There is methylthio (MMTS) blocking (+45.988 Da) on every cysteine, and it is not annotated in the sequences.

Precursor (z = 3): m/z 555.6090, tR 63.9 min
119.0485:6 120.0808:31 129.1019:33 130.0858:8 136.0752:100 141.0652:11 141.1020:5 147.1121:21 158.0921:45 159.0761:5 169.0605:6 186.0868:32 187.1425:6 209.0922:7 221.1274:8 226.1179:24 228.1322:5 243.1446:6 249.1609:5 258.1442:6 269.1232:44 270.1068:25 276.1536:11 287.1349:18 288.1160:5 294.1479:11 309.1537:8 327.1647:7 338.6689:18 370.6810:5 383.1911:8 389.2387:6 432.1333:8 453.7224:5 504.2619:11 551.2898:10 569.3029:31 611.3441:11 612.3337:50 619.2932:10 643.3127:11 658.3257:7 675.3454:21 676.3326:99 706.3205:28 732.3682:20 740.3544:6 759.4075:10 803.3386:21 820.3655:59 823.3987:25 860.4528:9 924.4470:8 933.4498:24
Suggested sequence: NKPQTYLNSDDIEK (99%)
Modified residues: none; Formula: C71H113N19O27; Theoretical neutral mass: 1663.8053 Da; Precursor mass error: -0.1 ppm; Intensity explained: 44%; Bonds covered: 10 of 13; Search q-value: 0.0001; Protein: Oligomycin resistance ATP-dependent permease YOR1 (YOR1, P53049); Taxon: Saccharomyces cerevisiae
Fragment assignments: y1 = 147.1121 | y2 = 276.1536 | y3 = 389.2387 | y4 = 504.2619 | y5 = 619.2932 | y6 = 706.3205 | y7 = 820.3655 | y8 = 933.4498 | b2 = 243.1446 | b5 = 569.3029 | b6 = 732.3682 | y1-H2O = 129.1019 | y1-NH3 = 130.0858 | y2-H2O = 258.1442 | y7-NH3 = 803.3386 | b2-NH3 = 226.1179 | b5-H2O = 551.2898 | internal-PQT-H2O = 309.1537 | internal-PQT = 327.1647 | internal-NSDD = 432.1333 | Imm-Y = 136.0752

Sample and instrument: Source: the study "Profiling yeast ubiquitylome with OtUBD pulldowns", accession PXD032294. Source species: Saccharomyces cerevisiae. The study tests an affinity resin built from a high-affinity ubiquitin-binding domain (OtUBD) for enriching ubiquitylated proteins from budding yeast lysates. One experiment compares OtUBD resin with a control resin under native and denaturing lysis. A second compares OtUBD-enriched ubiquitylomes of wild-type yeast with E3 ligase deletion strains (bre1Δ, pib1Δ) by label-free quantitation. Sample conditions: material: whole cell lysate, affinity pulldown eluate; medium: YPD; time: mid-exponential phase. The sample was digested using trypsin. Mass spectrometer: Q Exactive.